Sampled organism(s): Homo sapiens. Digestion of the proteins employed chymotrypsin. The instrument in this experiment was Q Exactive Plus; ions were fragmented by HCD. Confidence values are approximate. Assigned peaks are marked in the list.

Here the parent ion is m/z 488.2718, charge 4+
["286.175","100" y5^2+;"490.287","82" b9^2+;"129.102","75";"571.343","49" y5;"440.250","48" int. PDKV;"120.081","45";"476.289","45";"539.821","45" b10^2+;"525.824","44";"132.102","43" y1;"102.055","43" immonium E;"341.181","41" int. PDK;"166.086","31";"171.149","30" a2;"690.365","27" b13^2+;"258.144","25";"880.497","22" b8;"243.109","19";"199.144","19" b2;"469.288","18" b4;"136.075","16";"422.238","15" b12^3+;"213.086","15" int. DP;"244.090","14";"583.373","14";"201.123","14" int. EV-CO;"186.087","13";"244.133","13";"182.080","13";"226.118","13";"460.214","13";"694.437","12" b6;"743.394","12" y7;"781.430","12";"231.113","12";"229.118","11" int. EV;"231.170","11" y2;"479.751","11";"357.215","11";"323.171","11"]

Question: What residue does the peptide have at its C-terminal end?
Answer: That is leucine or isoleucine (L/I).

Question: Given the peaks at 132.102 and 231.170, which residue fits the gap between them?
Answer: Gap: 99.068 | Match: valine (V) | Residue mass: 99.068

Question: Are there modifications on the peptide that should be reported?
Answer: No, none.

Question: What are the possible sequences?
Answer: {"VVRNPKGEVVEGDPDKVL": "confident"}